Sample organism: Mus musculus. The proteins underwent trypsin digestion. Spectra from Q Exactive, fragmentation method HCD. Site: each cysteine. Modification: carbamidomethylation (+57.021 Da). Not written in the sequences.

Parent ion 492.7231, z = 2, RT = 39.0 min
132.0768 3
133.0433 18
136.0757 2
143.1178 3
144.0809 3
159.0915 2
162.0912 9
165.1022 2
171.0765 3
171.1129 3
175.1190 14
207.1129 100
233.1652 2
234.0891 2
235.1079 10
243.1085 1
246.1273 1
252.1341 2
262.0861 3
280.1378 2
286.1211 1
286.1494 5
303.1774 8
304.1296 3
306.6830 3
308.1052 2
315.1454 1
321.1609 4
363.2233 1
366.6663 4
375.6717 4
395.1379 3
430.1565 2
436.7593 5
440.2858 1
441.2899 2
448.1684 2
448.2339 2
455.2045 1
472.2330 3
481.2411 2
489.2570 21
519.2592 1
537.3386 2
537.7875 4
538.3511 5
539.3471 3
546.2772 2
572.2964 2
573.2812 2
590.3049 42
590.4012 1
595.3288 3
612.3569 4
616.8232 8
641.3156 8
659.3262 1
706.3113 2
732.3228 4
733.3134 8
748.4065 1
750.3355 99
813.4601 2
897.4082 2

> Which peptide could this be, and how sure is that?
1. SFCTWQR (prob. 99%)

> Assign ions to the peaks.
175.1190 y1, 303.1774 y2, 489.2570 y3, 590.3049 y4, 750.3355 y5, 375.6717 y5²⁺, 897.4082 y6, 235.1079 b2, 395.1379 b3, 286.1494 y2-NH3, 472.2330 y3-NH3, 572.2964 y4-H2O, 573.2812 y4-NH3, 732.3228 y5-H2O, 733.3134 y5-NH3, 366.6663 y5-H2O²⁺, 207.1129 a2, 234.0891 internal-CT-CO, 262.0861 internal-CT, 308.1052 internal-FC, 315.1454 internal-WQ, 430.1565 internal-CTW-H2O, 448.1684 internal-CTW, 133.0433 Imm-C(cam), 159.0915 Imm-W

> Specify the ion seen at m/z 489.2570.
For m/z 489.2570, the assignment is y3: the last 3 residues (WQR), charge 1+.

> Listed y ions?
y1, y2, y3, y4, y5 and y6.

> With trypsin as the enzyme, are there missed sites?
No, none.